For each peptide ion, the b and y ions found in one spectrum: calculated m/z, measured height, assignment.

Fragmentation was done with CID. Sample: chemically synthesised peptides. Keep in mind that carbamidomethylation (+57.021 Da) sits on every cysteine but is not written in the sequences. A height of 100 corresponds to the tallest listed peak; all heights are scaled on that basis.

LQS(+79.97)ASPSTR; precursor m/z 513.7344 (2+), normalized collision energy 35
peak 175.1190 2 = y1
peak 242.1499 53 = b2
peak 276.1666 2 = y2
peak 363.1987 5 = y3
peak 409.1483 16 = b3
peak 457.1924 21 = y8²⁺
peak 460.2514 100 = y4
peak 480.1854 5 = b4
peak 547.2834 83 = y5
peak 567.2174 21 = b5
peak 618.3206 41 = y6
peak 785.3189 76 = y7

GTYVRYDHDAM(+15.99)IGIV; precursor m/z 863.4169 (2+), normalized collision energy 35
peak 401.2758 1 = y4
peak 548.3112 1 = y5
peak 554.2463 2 = b9²⁺
peak 577.3093 2 = b5
peak 589.7649 7 = b10²⁺
peak 619.3484 2 = y6
peak 663.2826 40 = b11²⁺
peak 719.8246 28 = b12²⁺
peak 734.3753 2 = y7
peak 740.3726 3 = b6
peak 748.3354 74 = b13²⁺
peak 784.3823 1 = y13²⁺
peak 804.8774 100 = b14²⁺
peak 855.3995 6 = b7
peak 871.4342 2 = y8
peak 992.4584 7 = b8
peak 1107.4854 11 = b9
peak 1149.5245 1 = y10
peak 1178.5225 7 = b10
peak 1325.5579 4 = b11

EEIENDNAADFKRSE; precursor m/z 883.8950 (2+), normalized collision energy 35
peak 259.0925 2 = b2
peak 372.1765 3 = b3
peak 391.1936 21 = y3
peak 501.2191 4 = b4
peak 519.2885 23 = y4
peak 576.7676 2 = y10²⁺
peak 615.2620 3 = b5
peak 633.7891 26 = y11²⁺
peak 666.3569 100 = y5
peak 698.3104 20 = y12²⁺
peak 730.2890 13 = b6
peak 754.8524 59 = y13²⁺
peak 766.8524 12 = b13²⁺
peak 781.3839 34 = y6
peak 810.3685 11 = b14²⁺
peak 819.3737 10 = y14²⁺
peak 844.3319 3 = b7
peak 852.4210 27 = y7
peak 915.3690 3 = b8
peak 923.4581 20 = y8
peak 986.4061 3 = b9
peak 1037.5011 80 = y9
peak 1101.4331 14 = b10
peak 1152.5280 19 = y10
peak 1248.5015 5 = b11
peak 1266.5709 25 = y11
peak 1376.5964 2 = b12
peak 1395.6135 11 = y12
peak 1508.6976 2 = y13

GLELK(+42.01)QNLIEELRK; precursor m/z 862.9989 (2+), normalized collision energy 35
peak 300.1554 8 = b3
peak 303.2139 11 = y2
peak 413.2395 12 = b4
peak 416.2980 21 = y3
peak 469.7689 1 = b8²⁺
peak 507.8008 1 = y8²⁺
peak 526.3110 4 = b9²⁺
peak 545.3406 36 = y4
peak 571.8300 1 = y9²⁺
peak 583.3450 16 = b5
peak 655.3535 2 = b11²⁺
peak 656.8828 32 = y10²⁺
peak 674.3832 76 = y5
peak 711.4036 10 = b6
peak 713.4248 69 = y11²⁺
peak 777.9461 41 = y12²⁺
peak 787.4672 70 = y6
peak 789.9461 13 = b13²⁺
peak 825.4465 8 = b7
peak 834.4882 20 = y13²⁺
peak 900.5513 27 = y7
peak 938.5306 17 = b8
peak 1014.5942 77 = y8
peak 1051.6146 19 = b9
peak 1142.6528 100 = y9
peak 1180.6572 12 = b10
peak 1309.6998 10 = b11
peak 1312.7583 40 = y10
peak 1422.7838 7 = b12
peak 1425.8424 10 = y11
peak 1554.8850 2 = y12
peak 1578.8850 6 = b13

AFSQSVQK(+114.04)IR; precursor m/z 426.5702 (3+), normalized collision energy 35
peak 175.1190 2 = y1
peak 219.1128 12 = b2
peak 265.6741 1 = y3²⁺
peak 288.2030 7 = y2
peak 329.7034 5 = y4²⁺
peak 379.2376 2 = y5²⁺
peak 486.7829 3 = y7²⁺
peak 521.2354 16 = b5
peak 530.3409 100 = y3
peak 603.8331 5 = y9²⁺
peak 658.3995 7 = y4
peak 844.4999 2 = y6

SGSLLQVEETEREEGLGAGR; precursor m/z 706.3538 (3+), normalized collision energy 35
peak 232.0928 2 = b3
peak 303.1775 1 = y3
peak 330.1772 2 = y7²⁺
peak 345.1768 4 = b4
peak 360.1990 11 = y4
peak 394.6985 2 = y8²⁺
peak 458.2609 9 = b5
peak 473.2831 10 = y5
peak 530.3045 12 = y6
peak 537.2703 5 = y10²⁺
peak 586.3195 4 = b6
peak 587.7942 9 = y11²⁺
peak 652.3155 38 = y12²⁺
peak 659.3471 5 = y7
peak 665.3359 7 = b12²⁺
peak 685.3879 10 = b7
peak 716.8368 36 = y13²⁺
peak 729.8572 6 = b13²⁺
peak 766.3710 53 = y14²⁺
peak 788.3897 5 = y8
peak 794.3785 12 = b14²⁺
peak 814.4305 4 = b8
peak 822.8892 18 = b15²⁺
peak 830.4003 100 = y15²⁺
peak 879.4312 14 = b16²⁺
peak 886.9423 77 = y16²⁺
peak 907.9420 3 = b17²⁺
peak 943.4731 24 = b9
peak 944.4908 4 = y9
peak 971.9713 2 = b19²⁺
peak 987.0004 8 = y18²⁺
peak 1015.5111 1 = y19²⁺
peak 1044.5208 2 = b10

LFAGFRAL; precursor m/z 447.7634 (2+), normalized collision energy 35
peak 132.1019 2 = y1
peak 261.1598 43 = b2
peak 317.6872 3 = y6²⁺
peak 332.1969 12 = b3
peak 359.2401 3 = y3
peak 382.2161 6 = b7²⁺
peak 389.2183 3 = b4
peak 391.2214 7 = y7²⁺
peak 506.3085 5 = y4
peak 536.2867 2 = b5
peak 563.3300 24 = y5
peak 634.3671 100 = y6
peak 692.3879 2 = b6
peak 763.4250 4 = b7
peak 781.4355 5 = y7

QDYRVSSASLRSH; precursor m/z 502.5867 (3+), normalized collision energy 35
peak 156.0768 15 = y1
peak 243.1088 4 = y2
peak 244.0928 7 = b2
peak 256.6506 4 = y4²⁺
peak 300.1666 26 = y5²⁺
peak 335.6852 15 = y6²⁺
peak 375.1825 7 = b6²⁺
peak 379.2012 11 = y7²⁺
peak 399.2099 22 = y3
peak 418.6985 11 = b7²⁺
peak 422.7172 19 = y8²⁺
peak 454.2170 11 = b8²⁺
peak 472.2514 7 = y9²⁺
peak 512.2939 22 = y4
peak 550.3020 7 = y10²⁺
peak 554.2751 4 = b10²⁺
peak 563.2573 7 = b4
peak 599.3260 52 = y5
peak 631.8336 100 = y11²⁺
peak 632.3256 48 = b11²⁺
peak 662.3256 7 = b5
peak 670.3631 15 = y6
peak 675.8417 44 = b12²⁺
peak 689.3471 26 = y12²⁺
peak 757.3951 15 = y7

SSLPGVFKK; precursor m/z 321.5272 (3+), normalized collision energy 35
peak 147.1128 13 = y1
peak 175.0713 19 = b2
peak 211.6417 2 = y3²⁺
peak 338.2130 32 = y6²⁺
peak 394.7551 100 = y7²⁺
peak 422.2762 4 = y3
peak 438.2711 23 = y8²⁺
peak 442.2296 3 = b5
peak 578.3661 2 = y5

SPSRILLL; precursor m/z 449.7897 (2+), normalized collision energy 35
peak 132.1019 6 = y1
peak 185.0921 5 = b2
peak 245.1860 39 = y2
peak 314.2312 4 = y5²⁺
peak 327.7003 11 = b6²⁺
peak 358.2700 3 = y3
peak 384.2423 100 = b7²⁺
peak 406.2737 6 = y7²⁺
peak 428.2252 6 = b4
peak 471.3541 2 = y4
peak 541.3093 12 = b5
peak 627.4552 1 = y5
peak 654.3933 64 = b6
peak 714.4872 9 = y6
peak 767.4774 51 = b7

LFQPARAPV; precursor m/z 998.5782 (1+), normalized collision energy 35
peak 389.2183 4 = b3
peak 442.2773 4 = y4
peak 486.2711 1 = b4
peak 513.3143 1 = y5
peak 557.3082 3 = b5
peak 610.3671 21 = y6
peak 713.4093 100 = b6
peak 738.4257 4 = y7
peak 784.4464 34 = b7
peak 881.4992 4 = b8
peak 885.4941 3 = y8